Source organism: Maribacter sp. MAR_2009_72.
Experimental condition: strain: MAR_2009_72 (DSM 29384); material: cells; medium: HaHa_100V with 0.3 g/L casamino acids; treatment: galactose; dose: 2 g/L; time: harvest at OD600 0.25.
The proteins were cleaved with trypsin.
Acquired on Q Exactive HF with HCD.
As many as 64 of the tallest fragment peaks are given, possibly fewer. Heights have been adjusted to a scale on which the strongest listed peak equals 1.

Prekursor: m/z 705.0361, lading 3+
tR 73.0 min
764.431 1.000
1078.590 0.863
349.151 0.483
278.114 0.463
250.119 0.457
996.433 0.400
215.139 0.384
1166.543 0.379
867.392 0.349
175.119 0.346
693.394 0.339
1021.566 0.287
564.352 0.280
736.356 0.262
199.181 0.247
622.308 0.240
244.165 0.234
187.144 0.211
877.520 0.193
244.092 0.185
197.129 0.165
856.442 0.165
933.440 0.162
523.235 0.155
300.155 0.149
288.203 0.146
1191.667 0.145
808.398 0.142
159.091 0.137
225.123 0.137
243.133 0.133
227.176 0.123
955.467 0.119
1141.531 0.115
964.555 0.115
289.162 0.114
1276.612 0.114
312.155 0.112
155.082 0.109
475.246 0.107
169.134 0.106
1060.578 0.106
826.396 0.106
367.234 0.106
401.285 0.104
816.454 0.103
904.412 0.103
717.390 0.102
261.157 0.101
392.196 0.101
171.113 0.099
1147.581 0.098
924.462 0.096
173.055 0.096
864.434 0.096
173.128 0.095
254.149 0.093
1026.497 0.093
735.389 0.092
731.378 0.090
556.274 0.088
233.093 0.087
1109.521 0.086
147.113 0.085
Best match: NYALSGGTGTLGGSIAEYLIR
Confidence in the match: 99%
Modified residues: none | Elemental formula: C93H149N25O31 | Theoretical neutral mass: 2112.0851 Da | Mass error: +0.6 ppm | Backbone bonds with an ion: 13 of 20 | Stretches of unproven order: N1-Y2, L4-T10
Labelled peaks: 175.119 is y1 | 288.203 is y2 | 401.285 is y3 | 564.352 is y4 | 693.394 is y5 | 764.431 is y6 | 877.520 is y7 | 964.555 is y8 | 1021.566 is y9 | 1078.590 is y10 | 1191.667 is y11 | 278.114 is b2 | 349.151 is b3 | 1060.578 is y10-18 | 717.390 is y14-17^2 | 904.412 is b10-18 | 250.119 is a2 | 171.113 is internal LG | 187.144 is internal TL-28 | 197.129 is internal TL-18 | 199.181 is internal LI-28 | 215.139 is internal TL | 227.176 is internal LI
Apparently also in the isolation window: ELGLEMNFWNR (2+, m/z 704.84): 243.133 is b2 | 289.162 is y2 | 300.155 is b3 | 622.308 is y4 | 736.356 is y5 | 867.392 is y6 | 996.433 is y7 | 1109.521 is y8 | 1166.543 is y9